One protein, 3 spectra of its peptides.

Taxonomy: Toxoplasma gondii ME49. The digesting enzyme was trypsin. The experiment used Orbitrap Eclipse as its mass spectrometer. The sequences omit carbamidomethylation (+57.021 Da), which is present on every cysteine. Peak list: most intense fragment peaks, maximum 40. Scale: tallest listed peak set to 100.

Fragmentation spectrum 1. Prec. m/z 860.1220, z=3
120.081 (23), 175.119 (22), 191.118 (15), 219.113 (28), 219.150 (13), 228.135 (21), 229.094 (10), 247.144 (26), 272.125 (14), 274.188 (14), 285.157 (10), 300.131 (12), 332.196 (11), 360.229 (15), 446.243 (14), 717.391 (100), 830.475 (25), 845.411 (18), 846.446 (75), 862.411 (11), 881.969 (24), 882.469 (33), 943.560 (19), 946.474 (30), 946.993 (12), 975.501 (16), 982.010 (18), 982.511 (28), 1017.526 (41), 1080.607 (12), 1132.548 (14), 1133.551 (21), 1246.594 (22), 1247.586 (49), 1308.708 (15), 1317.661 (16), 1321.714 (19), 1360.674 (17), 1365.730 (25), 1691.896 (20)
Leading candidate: AFLNVAAEAPASAGPMHLIPGTSSLR 99%
Labelled peaks: 175.119: y1 | 717.391: y7 | 830.475: y8 | 943.560: y9 | 1080.607: y10 | 1308.708: y12 | 1365.730: y13 | 1691.896: y17 | 846.446: y17²⁺ | 881.969: y18²⁺ | 946.474: y19²⁺ | 982.010: y20²⁺ | 1017.526: y21²⁺ | 219.113: b2 | 332.196: b3 | 446.243: b4 | 191.118: a2 | 228.135: int(LN) | 272.125: int(AAE) | 285.157: int(NVA) | 120.081: imm F | 882.469: y18²⁺ M+1 | 982.511: y20²⁺ M+1

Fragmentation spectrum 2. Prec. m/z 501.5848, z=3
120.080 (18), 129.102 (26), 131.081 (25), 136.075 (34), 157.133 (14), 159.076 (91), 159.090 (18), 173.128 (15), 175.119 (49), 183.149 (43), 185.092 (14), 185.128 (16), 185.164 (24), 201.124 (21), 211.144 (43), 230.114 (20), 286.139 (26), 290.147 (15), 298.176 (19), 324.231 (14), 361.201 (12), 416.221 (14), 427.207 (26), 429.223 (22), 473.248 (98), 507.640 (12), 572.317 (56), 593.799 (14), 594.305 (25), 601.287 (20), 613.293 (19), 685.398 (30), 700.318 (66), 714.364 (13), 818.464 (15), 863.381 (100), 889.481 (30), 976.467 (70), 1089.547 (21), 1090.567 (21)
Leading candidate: TGASPLLYSWHDR 99%
Labelled peaks: 175.119: y1 | 290.147: y2 | 427.207: y3 | 613.293: y4 | 700.318: y5 | 863.381: y6 | 976.467: y7 | 1089.547: y8 | 593.799: y9²⁺ | 159.076: b2 | 230.114: b3 | 131.081: a2 | 183.149: int(PL-CO) | 185.092: int(SP) | 211.144: int(PL) | 298.176: int(SPL) | 324.231: int(PLL) | 136.075: imm Y | 159.090: imm W

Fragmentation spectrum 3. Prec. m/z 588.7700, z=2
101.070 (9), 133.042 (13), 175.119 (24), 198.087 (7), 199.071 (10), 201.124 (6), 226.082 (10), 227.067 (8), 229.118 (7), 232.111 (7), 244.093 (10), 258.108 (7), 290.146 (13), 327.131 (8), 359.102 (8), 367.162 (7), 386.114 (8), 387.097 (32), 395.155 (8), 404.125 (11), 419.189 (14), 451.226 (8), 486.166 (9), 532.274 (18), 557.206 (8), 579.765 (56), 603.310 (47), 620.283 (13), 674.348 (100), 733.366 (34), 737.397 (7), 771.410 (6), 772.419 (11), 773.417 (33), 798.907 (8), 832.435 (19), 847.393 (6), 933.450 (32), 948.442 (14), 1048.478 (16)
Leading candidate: QDCVAALEDR 99%
Labelled peaks: 175.119: y1 | 290.146: y2 | 419.189: y3 | 532.274: y4 | 603.310: y5 | 674.348: y6 | 773.417: y7 | 933.450: y8 | 1048.478: y9 | 244.093: b2 | 404.125: b3 | 226.082: b2-H2O | 227.067: b2-NH3 | 386.114: b3-H2O | 387.097: b3-NH3 | 486.166: b4-NH3 | 557.206: b5-NH3 | 101.070: a1 | 579.765: precursor-H2O²⁺ | 133.042: imm C(cam)

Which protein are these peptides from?
Lanthionine synthetase C family protein (TGME49_213730, S8FC38).

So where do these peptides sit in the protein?
AFLNVAAEAPASAGPMHLIPGTSSLR (11-36), QDCVAALEDR (37-46), TGASPLLYSWHDR (221-233).

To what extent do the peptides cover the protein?
Covered residues: 49/424 (12%).